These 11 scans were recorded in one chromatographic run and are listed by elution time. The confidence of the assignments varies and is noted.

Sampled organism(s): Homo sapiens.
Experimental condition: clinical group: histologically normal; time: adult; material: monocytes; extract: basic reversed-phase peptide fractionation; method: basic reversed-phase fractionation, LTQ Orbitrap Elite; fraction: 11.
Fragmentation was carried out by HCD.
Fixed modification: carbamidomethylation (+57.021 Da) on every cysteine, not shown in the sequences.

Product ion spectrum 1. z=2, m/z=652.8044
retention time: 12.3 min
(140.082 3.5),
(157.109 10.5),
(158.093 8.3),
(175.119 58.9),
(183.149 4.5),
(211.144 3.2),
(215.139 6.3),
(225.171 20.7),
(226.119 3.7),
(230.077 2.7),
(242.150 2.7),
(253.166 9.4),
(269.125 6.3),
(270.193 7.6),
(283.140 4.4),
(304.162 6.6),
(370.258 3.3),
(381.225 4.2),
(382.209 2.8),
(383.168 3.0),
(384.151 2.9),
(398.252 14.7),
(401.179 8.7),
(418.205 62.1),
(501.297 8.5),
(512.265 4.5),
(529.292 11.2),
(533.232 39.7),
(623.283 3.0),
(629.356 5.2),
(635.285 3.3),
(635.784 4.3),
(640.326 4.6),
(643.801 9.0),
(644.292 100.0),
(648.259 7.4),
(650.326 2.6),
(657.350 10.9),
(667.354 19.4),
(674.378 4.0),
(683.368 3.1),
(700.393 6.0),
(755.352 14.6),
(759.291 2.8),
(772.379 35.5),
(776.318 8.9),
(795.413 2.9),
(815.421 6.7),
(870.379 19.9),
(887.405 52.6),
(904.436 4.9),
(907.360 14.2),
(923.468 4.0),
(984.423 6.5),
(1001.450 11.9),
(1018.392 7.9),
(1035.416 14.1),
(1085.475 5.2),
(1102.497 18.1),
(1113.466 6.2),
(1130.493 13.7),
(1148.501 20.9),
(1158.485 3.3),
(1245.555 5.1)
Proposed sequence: RLQMQDDNER
Assignment confidence: 99%
Matched intensity: 82%
From protein: Ras association domain-containing protein 2 (RASSF2, P50749)
Location: 67-76
Observed mass: 1303.594 Da
Residues whose order the peaks leave open: none
Fragment annotation: 175.119 is y1, 304.162 is y2, 418.205 is y3, 533.232 is y4, 648.259 is y5, 776.318 is y6, 907.360 is y7, 1035.416 is y8, 1148.501 is y9, 270.193 is b2, 398.252 is b3, 529.292 is b4, 657.350 is b5, 772.379 is b6, 887.405 is b7, 1001.450 is b8, 1130.493 is b9, 157.109 is y1-H2O, 158.093 is y1-NH3, 401.179 is y3-NH3, 759.291 is y6-NH3, 1018.392 is y8-NH3, 253.166 is b2-NH3, 381.225 is b3-NH3, 512.265 is b4-NH3, 640.326 is b5-NH3, 755.352 is b6-NH3, 870.379 is b7-NH3, 984.423 is b8-NH3, 1113.466 is b9-NH3, 370.258 is a3, 501.297 is a4, 629.356 is a5, 1102.497 is a9, 643.801 is parent-H2O^2+, 644.292 is parent-NH3^2+, 230.077 is int(DN), 242.150 is int(LQ)

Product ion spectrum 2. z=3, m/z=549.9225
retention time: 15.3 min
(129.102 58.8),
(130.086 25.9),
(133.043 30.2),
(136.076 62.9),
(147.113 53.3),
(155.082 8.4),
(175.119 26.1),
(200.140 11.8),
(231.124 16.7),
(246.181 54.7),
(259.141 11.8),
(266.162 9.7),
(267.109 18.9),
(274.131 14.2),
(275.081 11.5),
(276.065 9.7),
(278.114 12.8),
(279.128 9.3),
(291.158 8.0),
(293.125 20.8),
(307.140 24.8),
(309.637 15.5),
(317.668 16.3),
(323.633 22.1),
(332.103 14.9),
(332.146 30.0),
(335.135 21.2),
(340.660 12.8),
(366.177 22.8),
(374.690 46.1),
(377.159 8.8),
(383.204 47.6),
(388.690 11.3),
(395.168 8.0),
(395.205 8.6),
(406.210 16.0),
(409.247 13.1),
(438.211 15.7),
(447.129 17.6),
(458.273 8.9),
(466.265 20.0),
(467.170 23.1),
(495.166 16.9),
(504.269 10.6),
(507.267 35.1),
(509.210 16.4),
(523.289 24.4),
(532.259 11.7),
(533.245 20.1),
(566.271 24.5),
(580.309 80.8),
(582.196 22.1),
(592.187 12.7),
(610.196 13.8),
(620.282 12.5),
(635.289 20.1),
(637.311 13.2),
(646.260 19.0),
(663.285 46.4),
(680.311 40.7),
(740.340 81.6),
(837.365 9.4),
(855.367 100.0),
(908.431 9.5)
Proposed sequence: [Carbamyl]-KHEQNIDCGGGYVK
Assignment confidence: 99%
Matched intensity: 62%
From protein: Calreticulin (CALR, P27797)
Location: 98-111
Observed mass: 1646.746 Da
Residues whose order the peaks leave open: K1-E3
Fragment annotation: 147.113 is y1, 246.181 is y2, 409.247 is y3, 466.265 is y4, 523.289 is y5, 580.309 is y6, 740.340 is y7, 855.367 is y8, 438.211 is b3, 566.271 is b4, 680.311 is b5, 340.660 is b5^2+, 908.431 is b7, 129.102 is y1-H2O, 130.086 is y1-NH3, 837.365 is y8-H2O, 533.245 is y10-NH3^2+, 291.158 is b2-H2O, 663.285 is b5-NH3, 332.146 is b5-NH3^2+, 388.690 is b6-NH3^2+, 267.109 is int(HE), 275.081 is int(CGG), 276.065 is int(DC), 278.114 is int(GGY), 332.103 is int(CGGG), 335.135 is int(GGGY), 377.159 is int(HEQ-H2O), 395.168 is int(HEQ), 509.210 is int(HEQN), 133.043 is imm(C(cam)), 136.076 is imm(Y)

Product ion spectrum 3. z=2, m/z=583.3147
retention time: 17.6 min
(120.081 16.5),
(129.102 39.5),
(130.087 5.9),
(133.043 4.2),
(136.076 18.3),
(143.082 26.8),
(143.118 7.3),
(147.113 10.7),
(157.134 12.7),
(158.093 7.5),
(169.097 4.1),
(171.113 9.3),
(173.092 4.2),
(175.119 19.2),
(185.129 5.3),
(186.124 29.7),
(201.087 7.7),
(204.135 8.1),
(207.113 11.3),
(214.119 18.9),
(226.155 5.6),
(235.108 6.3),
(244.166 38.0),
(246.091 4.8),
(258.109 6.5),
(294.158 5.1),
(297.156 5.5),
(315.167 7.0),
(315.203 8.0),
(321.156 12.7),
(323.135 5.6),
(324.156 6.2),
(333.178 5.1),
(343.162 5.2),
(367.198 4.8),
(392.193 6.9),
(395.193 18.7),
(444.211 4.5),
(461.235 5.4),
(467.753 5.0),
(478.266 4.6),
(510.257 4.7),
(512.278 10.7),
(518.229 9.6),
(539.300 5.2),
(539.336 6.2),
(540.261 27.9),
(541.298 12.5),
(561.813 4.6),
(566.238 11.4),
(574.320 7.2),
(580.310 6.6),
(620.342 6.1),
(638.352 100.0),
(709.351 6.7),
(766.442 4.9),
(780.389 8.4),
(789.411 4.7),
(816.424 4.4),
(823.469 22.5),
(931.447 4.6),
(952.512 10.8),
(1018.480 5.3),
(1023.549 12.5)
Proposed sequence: [Carbamyl]-VAEGKPPEAPK
Assignment confidence: 99%
Matched intensity: 59%
From protein: Methionine--tRNA ligase, cytoplasmic (MARS1, P56192)
Location: 885-895
Observed mass: 1164.615 Da
Residues whose order the peaks leave open: P7-E8
Fragment annotation: 147.113 is y1, 244.166 is y2, 315.203 is y3, 541.298 is y5, 638.352 is y6, 766.442 is y7, 823.469 is y8, 952.512 is y9, 1023.549 is y10, 512.278 is y10^2+, 143.082 is b1, 214.119 is b2, 343.162 is b3, 510.257 is b10^2+, 129.102 is y1-H2O, 130.087 is y1-NH3, 226.155 is y2-H2O, 620.342 is y6-H2O, 467.753 is y9-H2O^2+, 186.124 is a2, 315.167 is a3, 169.097 is int(AP), 173.092 is int(AE-CO), 201.087 is int(AE), 258.109 is int(AEG), 324.156 is int(PPE), 395.193 is int(PPEA)

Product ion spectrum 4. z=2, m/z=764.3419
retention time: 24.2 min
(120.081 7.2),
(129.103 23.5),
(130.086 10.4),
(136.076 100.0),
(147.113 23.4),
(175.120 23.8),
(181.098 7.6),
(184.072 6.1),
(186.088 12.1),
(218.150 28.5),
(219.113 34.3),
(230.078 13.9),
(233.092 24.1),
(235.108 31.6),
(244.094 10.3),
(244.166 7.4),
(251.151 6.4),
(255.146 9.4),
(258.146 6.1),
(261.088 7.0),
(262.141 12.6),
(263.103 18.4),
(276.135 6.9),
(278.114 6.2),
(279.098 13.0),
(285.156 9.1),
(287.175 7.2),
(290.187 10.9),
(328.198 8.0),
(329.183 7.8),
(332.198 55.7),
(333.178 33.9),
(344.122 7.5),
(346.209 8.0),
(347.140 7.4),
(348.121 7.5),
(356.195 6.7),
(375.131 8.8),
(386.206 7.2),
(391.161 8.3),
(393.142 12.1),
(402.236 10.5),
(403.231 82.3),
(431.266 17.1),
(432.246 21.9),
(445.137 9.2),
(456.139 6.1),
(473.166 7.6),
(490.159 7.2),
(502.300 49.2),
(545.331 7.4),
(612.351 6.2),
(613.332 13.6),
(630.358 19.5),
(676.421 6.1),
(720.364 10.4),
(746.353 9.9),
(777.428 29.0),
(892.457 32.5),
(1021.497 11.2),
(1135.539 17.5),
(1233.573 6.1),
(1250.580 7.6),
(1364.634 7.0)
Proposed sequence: YNN[Deamidated]NEDFQVGQAK
Assignment confidence: 75%
Close rivals: YN[Deamidated]NNEDFQVGQAK - 20%
The fragments leave the site open.
From protein: Transketolase (TKT, P29401)
Location: 481-493
Observed mass: 1526.669 Da
Fragment annotation (best match): 147.113 is y1, 218.150 is y2, 346.209 is y3, 403.231 is y4, 502.300 is y5, 630.358 is y6, 777.428 is y7, 892.457 is y8, 1021.497 is y9, 1135.539 is y10, 278.114 is b2, 393.142 is b3, 129.103 is y1-H2O, 130.086 is y1-NH3, 328.198 is y3-H2O, 329.183 is y3-NH3, 386.206 is y4-NH3, 613.332 is y6-NH3, 261.088 is b2-NH3, 375.131 is b3-H2O, 490.159 is b4-NH3, 186.088 is int(GQ), 230.078 is int(NN[Deamidated]), 235.108 is int(DF-CO), 244.094 is int(NE), 263.103 is int(DF), 276.135 is int(FQ), 285.156 is int(QVG), 344.122 is int(NN[Deamidated]N), 356.195 is int(VGQA), 391.161 is int(DFQ), 473.166 is int(NN[Deamidated]NE), 120.081 is imm(F), 136.076 is imm(Y)

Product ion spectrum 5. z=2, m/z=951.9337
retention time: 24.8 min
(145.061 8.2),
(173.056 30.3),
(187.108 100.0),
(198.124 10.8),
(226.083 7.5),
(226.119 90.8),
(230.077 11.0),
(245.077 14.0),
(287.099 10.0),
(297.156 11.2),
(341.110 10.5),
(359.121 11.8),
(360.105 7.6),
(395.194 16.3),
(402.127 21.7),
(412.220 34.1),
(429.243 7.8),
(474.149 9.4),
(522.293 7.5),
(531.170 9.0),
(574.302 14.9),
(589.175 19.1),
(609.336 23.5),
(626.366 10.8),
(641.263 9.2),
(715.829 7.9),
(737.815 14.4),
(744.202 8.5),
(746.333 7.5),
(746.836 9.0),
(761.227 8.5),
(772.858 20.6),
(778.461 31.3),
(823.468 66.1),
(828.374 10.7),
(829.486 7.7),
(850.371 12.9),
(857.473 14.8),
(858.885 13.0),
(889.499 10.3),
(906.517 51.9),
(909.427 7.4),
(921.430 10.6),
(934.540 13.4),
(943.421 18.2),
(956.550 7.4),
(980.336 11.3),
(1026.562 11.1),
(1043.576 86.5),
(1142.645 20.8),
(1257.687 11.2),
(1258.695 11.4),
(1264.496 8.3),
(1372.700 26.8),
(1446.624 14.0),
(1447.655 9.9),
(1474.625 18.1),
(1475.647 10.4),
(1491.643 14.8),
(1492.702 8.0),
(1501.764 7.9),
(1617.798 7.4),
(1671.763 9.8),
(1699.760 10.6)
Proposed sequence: [Carbamyl]-ENDEDDVHQRPLPQPA
Assignment confidence: 99%
Matched intensity: 68%
From protein: Lymphocyte cytosolic protein 2 (LCP2, Q13094)
Location: 318-333
Observed mass: 1901.853 Da
Residues whose order the peaks leave open: P11-L12, P13-Q14, P15-A16
Fragment annotation: 187.108 is y2, 412.220 is y4, 778.461 is y7, 906.517 is y8, 1043.576 is y9, 522.293 is y9^2+, 1142.645 is y10, 1372.700 is y12, 173.056 is b1, 287.099 is b2, 402.127 is b3, 531.170 is b4, 761.227 is b6, 641.263 is b10^2+, 1491.643 is b12, 746.333 is b12^2+, 858.885 is b14^2+, 297.156 is y3-H2O, 395.194 is y4-NH3, 889.499 is y8-NH3, 744.202 is b6-NH3, 1264.496 is b10-NH3, 1474.625 is b12-NH3, 737.815 is b12-NH3^2+, 850.371 is b14-NH3^2+, 145.061 is a1, 943.421 is parent-NH3^2+, 198.124 is int(PQ-CO), 226.119 is int(PQ), 230.077 is int(ND), 245.077 is int(DE), 341.110 is int(NDE-H2O), 359.121 is int(NDE), 360.105 is int(DED), 474.149 is int(NDED), 746.836 is b12^2+ iso1

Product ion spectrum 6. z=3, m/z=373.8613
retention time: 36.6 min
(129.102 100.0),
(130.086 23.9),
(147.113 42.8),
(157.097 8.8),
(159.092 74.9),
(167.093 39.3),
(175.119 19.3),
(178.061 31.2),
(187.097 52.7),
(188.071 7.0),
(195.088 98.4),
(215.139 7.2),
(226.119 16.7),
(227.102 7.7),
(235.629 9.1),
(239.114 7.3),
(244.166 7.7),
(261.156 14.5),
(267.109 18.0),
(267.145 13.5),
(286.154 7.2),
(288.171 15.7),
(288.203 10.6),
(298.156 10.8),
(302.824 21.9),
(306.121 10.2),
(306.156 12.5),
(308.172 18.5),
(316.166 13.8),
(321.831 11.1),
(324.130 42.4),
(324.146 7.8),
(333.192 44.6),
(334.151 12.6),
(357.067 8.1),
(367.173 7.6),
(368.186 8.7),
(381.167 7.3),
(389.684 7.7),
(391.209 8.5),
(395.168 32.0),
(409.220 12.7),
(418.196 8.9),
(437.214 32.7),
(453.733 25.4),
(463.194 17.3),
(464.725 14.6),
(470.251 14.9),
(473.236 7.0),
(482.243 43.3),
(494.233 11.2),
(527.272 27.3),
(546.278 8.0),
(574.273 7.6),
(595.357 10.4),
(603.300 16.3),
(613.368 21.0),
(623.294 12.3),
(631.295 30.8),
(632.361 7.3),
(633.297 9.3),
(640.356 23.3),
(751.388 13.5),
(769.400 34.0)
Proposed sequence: [Carbamyl]-LGHELGHWK
Assignment confidence: 99%
Matched intensity: 50%
From protein: CAAX prenyl protease 1 homolog (ZMPSTE24, O75844)
Location: 333-341
Observed mass: 1118.562 Da
Residues whose order the peaks leave open: none
Fragment annotation: 147.113 is y1, 333.192 is y2, 470.251 is y3, 235.629 is y3^2+, 527.272 is y4, 640.356 is y5, 769.400 is y6, 453.733 is y7^2+, 302.824 is y7^3+, 482.243 is y8^2+, 321.831 is y8^3+, 157.097 is b1, 130.086 is y1-NH3, 316.166 is y2-NH3, 751.388 is y6-H2O, 473.236 is y8-H2O^2+, 129.102 is a1, 368.186 is parent-NH3^3+, 306.121 is int(GHE-H2O), 308.172 is int(LGH), 324.130 is int(GHE), 381.167 is int(GHW), 437.214 is int(GHEL), 159.092 is imm(W)

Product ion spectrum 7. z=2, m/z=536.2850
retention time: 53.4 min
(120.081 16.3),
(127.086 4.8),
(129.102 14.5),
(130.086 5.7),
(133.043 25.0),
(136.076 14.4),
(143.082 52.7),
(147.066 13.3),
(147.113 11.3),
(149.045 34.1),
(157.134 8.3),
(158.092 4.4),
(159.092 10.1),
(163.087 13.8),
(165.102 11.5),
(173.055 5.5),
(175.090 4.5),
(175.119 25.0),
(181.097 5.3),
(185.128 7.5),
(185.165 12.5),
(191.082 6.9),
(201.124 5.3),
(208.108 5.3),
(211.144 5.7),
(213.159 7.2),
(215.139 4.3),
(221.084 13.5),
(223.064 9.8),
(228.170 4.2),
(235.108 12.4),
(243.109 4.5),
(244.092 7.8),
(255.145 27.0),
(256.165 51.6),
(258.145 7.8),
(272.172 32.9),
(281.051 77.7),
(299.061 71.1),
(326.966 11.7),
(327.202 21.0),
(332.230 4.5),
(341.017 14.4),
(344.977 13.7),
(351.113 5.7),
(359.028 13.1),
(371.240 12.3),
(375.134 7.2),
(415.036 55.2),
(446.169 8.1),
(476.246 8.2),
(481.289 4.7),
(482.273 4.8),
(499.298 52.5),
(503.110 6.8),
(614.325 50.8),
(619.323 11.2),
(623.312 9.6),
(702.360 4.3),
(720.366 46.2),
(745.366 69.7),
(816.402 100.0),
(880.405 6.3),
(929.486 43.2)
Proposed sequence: [Carbamyl]-VLAMDQVPR
Assignment confidence: 99%
Matched intensity: 48%
From protein: NAD(P) transhydrogenase, mitochondrial (NNT, Q13423)
Location: 174-182
Observed mass: 1070.555 Da
Residues whose order the peaks leave open: none
Fragment annotation: 175.119 is y1, 272.172 is y2, 371.240 is y3, 499.298 is y4, 614.325 is y5, 745.366 is y6, 816.402 is y7, 929.486 is y8, 143.082 is b1, 256.165 is b2, 327.202 is b3, 158.092 is y1-NH3, 255.145 is y2-NH3, 481.289 is y4-H2O, 482.273 is y4-NH3, 228.170 is a2, 157.134 is int(LA-CO), 185.128 is int(LA), 244.092 is int(DQ), 375.134 is int(MDQ), 446.169 is int(AMDQ)

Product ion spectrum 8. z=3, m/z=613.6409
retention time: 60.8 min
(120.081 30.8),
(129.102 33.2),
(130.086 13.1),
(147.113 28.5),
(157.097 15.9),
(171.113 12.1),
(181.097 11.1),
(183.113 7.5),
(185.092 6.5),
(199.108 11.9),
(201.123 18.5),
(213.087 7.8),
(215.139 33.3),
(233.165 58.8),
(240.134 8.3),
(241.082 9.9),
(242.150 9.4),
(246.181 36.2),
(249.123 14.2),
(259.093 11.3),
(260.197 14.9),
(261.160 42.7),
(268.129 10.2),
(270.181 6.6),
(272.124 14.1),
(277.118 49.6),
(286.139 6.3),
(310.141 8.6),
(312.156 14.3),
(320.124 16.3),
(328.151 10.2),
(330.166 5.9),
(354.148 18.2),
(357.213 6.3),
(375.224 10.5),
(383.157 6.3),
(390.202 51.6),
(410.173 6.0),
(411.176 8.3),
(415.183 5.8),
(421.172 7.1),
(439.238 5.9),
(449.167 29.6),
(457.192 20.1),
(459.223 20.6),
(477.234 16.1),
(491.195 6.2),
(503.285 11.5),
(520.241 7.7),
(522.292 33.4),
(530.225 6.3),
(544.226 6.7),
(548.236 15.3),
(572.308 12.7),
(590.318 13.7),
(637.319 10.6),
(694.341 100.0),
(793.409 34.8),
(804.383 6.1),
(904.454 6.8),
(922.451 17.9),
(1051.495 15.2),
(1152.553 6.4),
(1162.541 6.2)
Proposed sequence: IFEISPTEEVGDFEVK
Assignment confidence: 99%
Matched intensity: 80%
From protein: Ras GTPase-activating-like protein IQGAP1 (IQGAP1, P46940)
Location: 1589-1604
Observed mass: 1837.901 Da
Residues whose order the peaks leave open: I1-F2, P6-T7
Fragment annotation: 147.113 is y1, 246.181 is y2, 375.224 is y3, 522.292 is y4, 637.319 is y5, 694.341 is y6, 793.409 is y7, 922.451 is y8, 1051.495 is y9, 261.160 is b2, 390.202 is b3, 503.285 is b4, 590.318 is b5, 129.102 is y1-H2O, 130.086 is y1-NH3, 357.213 is y3-H2O, 572.308 is b5-H2O, 233.165 is a2, 157.097 is int(VG), 171.113 is int(PT-CO), 181.097 is int(PT-H2O), 183.113 is int(IS-H2O), 185.092 is int(SP), 199.108 is int(PT), 201.123 is int(IS), 241.082 is int(EE-H2O), 249.123 is int(FE-CO), 259.093 is int(EE), 268.129 is int(SPT-H2O), 272.124 is int(VGD), 277.118 is int(FE), 286.139 is int(SPT), 310.141 is int(PTE-H2O), 312.156 is int(EIS-H2O), 320.124 is int(GDF), 328.151 is int(PTE), 330.166 is int(EIS), 415.183 is int(SPTE), 449.167 is int(GDFE), 457.192 is int(PTEE), 477.234 is int(FEIS), 120.081 is imm(F)

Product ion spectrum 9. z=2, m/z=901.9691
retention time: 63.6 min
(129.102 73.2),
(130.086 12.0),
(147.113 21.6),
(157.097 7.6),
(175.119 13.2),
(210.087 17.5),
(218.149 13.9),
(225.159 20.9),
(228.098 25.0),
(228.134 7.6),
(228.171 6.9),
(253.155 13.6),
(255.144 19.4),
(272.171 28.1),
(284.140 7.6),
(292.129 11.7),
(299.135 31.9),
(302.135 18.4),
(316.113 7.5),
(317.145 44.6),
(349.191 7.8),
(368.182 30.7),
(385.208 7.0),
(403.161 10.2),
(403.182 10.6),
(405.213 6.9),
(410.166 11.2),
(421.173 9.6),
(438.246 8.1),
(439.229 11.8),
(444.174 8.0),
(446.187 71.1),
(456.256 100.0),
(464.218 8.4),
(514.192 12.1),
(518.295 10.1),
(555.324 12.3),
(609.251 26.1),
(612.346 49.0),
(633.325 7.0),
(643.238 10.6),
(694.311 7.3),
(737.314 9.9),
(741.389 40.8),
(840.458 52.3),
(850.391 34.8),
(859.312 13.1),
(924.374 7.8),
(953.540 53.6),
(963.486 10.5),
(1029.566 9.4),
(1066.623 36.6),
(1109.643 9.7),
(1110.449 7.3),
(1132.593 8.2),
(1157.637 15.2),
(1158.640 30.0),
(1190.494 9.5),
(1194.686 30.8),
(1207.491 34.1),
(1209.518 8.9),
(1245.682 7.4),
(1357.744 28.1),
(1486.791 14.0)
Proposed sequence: [Carbamyl]-TTAEYQLLVEGVPSPR
Assignment confidence: 99%
Matched intensity: 69%
Observed mass: 1801.924 Da
Residues whose order the peaks leave open: T1-A3, P13-S14
Fragment annotation: 175.119 is y1, 272.171 is y2, 456.256 is y4, 555.324 is y5, 612.346 is y6, 741.389 is y7, 840.458 is y8, 953.540 is y9, 1066.623 is y10, 1194.686 is y11, 1357.744 is y12, 1486.791 is y13, 317.145 is b3, 446.187 is b4, 609.251 is b5, 737.314 is b6, 850.391 is b7, 963.486 is b8, 255.144 is y2-NH3, 438.246 is y4-H2O, 439.229 is y4-NH3, 228.098 is b2-H2O, 299.135 is b3-H2O, 129.102 is int(GV-CO), 157.097 is int(GV), 292.129 is int(YQ), 302.135 is int(TAE), 385.208 is int(VEGV), 403.161 is int(EYQ-H2O), 405.213 is int(YQL), 421.173 is int(EYQ), 518.295 is int(YQLL)

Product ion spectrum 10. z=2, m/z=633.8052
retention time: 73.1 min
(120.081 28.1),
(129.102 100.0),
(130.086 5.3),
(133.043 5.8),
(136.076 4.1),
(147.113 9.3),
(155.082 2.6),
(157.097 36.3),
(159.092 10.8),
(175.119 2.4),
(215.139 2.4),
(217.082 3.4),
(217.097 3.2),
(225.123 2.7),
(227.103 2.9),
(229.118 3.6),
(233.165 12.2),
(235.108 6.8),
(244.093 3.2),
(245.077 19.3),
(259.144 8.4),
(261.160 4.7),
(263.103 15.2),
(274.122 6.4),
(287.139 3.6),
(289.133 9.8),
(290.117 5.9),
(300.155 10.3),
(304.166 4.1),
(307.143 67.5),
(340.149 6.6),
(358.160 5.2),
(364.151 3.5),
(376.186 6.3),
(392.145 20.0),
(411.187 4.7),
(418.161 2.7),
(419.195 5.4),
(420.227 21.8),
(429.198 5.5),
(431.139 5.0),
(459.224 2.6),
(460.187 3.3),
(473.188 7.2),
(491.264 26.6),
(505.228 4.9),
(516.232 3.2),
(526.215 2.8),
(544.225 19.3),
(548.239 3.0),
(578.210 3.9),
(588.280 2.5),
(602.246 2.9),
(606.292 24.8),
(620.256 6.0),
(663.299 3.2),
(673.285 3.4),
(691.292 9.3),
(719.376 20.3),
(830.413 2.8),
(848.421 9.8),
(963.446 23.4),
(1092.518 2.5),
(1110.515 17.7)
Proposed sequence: [Carbamyl]-IFDEIDAICK
Assignment confidence: 99%
Matched intensity: 79%
From protein: Vesicle-fusing ATPase (NSF, P46459)
Location: 326-335
Observed mass: 1265.596 Da
Residues whose order the peaks leave open: none
Fragment annotation: 147.113 is y1, 307.143 is y2, 420.227 is y3, 491.264 is y4, 606.292 is y5, 719.376 is y6, 848.421 is y7, 963.446 is y8, 1110.515 is y9, 157.097 is b1, 304.166 is b2, 419.195 is b3, 548.239 is b4, 130.086 is y1-NH3, 289.133 is y2-H2O, 290.117 is y2-NH3, 588.280 is y5-H2O, 830.413 is y7-H2O, 129.102 is a1, 217.082 is int(DE-CO), 229.118 is int(ID), 235.108 is int(FD-CO), 245.077 is int(DE), 263.103 is int(FD), 274.122 is int(IC), 300.155 is int(IDA), 340.149 is int(DEI-H2O), 358.160 is int(DEI), 392.145 is int(FDE), 429.198 is int(EIDA), 460.187 is int(DAIC), 473.188 is int(DEID), 505.228 is int(FDEI), 120.081 is imm(F), 133.043 is imm(C(cam))

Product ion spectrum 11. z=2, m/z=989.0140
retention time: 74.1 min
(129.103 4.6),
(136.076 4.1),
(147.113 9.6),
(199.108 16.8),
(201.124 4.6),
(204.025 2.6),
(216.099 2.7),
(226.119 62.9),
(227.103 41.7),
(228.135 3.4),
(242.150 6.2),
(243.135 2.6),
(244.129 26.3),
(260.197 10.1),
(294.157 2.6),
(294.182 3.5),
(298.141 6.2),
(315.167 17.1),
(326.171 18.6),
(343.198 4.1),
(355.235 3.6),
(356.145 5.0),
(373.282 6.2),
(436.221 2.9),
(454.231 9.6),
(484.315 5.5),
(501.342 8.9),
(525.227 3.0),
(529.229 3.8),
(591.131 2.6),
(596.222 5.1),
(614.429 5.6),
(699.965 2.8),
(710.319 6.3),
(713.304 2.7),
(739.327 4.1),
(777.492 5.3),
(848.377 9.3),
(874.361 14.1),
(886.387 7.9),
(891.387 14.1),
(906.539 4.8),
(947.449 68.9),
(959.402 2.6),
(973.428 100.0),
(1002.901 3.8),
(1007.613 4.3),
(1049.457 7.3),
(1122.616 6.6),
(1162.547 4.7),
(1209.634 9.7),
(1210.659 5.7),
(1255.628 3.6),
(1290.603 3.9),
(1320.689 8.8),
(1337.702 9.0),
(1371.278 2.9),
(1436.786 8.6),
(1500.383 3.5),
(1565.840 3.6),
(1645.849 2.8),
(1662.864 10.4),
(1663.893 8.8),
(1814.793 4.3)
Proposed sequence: [Carbamyl]-SLAPEVQSSEEYIQLLK
Assignment confidence: 99%
Matched intensity: 40%
From protein: Phosphatidylinositol 3-kinase regulatory subunit alpha (PIK3R1, P27986)
Location: 208-224
Observed mass: 1976.013 Da
Residues whose order the peaks leave open: S1-L2, P4-E5, S9-E10
Fragment annotation: 147.113 is y1, 260.197 is y2, 373.282 is y3, 501.342 is y4, 614.429 is y5, 777.492 is y6, 906.539 is y7, 1122.616 is y9, 1209.634 is y10, 1337.702 is y11, 1436.786 is y12, 1662.864 is y14, 244.129 is b2, 315.167 is b3, 129.103 is y1-H2O, 484.315 is y4-NH3, 1320.689 is y11-NH3, 1645.849 is y14-NH3, 226.119 is b2-H2O, 298.141 is int(APE), 326.171 is int(PEV), 355.235 is int(IQL), 454.231 is int(PEVQ), 136.076 is imm(Y)